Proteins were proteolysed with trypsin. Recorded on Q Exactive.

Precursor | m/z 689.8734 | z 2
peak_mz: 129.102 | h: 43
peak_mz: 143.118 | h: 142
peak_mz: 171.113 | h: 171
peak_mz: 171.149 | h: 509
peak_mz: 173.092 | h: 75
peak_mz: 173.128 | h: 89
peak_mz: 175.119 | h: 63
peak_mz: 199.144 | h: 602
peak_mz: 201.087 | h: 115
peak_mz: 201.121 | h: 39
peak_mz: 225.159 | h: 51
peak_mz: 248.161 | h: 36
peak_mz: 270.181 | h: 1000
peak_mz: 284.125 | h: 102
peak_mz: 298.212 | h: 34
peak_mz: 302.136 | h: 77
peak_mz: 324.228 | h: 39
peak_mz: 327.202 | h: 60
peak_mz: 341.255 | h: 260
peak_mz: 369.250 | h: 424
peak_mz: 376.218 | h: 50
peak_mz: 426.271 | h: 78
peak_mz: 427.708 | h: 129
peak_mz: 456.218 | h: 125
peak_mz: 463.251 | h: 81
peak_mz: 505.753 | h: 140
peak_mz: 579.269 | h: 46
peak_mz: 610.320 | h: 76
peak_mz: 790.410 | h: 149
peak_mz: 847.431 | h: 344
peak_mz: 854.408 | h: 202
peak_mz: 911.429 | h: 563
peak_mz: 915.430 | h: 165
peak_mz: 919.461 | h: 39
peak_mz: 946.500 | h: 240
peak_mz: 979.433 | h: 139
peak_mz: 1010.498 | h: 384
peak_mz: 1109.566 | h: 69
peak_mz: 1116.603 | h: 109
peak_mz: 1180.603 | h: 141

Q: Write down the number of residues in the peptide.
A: Number of residues: 14.

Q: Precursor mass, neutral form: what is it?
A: M = (m/z − 1.00728) × 2 = 1377.732 Da.

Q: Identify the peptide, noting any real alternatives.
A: VVAVVGPM(+15.99)FSGATK, 0.99

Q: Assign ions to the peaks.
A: b3 (270.181), b2 (199.144), y9 (911.429), a2 (171.149), b4 (369.250), y10 (1010.498), y9-CH4SO (847.431), a4 (341.255), y10-CH4SO (946.500), y8 (854.408), VA internal (171.113), y8-CH4SO (790.410), VA-CO internal (143.118), y12 (1180.603), y10^2 (505.753), y8^2 (427.708), y9^2 (456.218), y12-CH4SO (1116.603), y5 (463.251), y6 (610.320), AT internal (173.092), y11 (1109.566), AVVG internal (327.202), y4 (376.218), y1-H2O (129.102), y2 (248.161)

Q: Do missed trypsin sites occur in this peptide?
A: No, none.